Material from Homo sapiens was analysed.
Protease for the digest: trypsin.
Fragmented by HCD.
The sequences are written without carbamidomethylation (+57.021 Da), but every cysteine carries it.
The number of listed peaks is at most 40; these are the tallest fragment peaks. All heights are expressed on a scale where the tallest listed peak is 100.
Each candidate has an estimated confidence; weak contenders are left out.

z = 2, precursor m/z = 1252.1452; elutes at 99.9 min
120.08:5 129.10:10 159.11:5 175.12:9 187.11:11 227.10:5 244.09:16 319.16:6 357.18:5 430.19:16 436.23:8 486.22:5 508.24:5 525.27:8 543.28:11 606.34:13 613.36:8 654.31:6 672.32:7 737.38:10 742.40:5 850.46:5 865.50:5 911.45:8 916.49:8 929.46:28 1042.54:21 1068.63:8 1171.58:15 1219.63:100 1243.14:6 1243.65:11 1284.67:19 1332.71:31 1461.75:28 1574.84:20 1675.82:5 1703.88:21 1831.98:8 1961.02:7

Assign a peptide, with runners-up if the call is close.
SVDQLEKEIELPSGQLMGLFNR
Reliability: very strong

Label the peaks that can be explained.
175.12	y(1) +R
436.23	y(3) +FN
606.34	y(5) +GL
737.38	y(6) +M
850.46	y(7) +L
1219.63	y(11)
1332.71	y(12) +L
1461.75	y(13) +E
1574.84	y(14) +I
1703.88	y(15) +E
1831.98	y(16) +K
916.49	y(16)(2+)
1961.02	y(17) +E
187.11	b(2) +SV
430.19	b(4) +DQ
543.28	b(5) +L
672.32	b(6) +E
929.46	b(8) +KE
1042.54	b(9) +I
1171.58	b(10) +E
1284.67	b(11) +L
525.27	b(5)-H2O
654.31	b(6)-H2O
911.45	b(8)-H2O
159.11	a(2)
1243.14	parent-H2O(2+)
244.09	internal DQ
357.18	internal DQL
486.22	internal DQLE
120.08	Imm-F
1243.65	parent-H2O(2+) 13C

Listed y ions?
y1, y3, y5, y6, y7, y11, y12, y13, y14, y15, y16 and y17.

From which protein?
RNA cytidine acetyltransferase (NAT10, Q9H0A0), residues 876 to 897.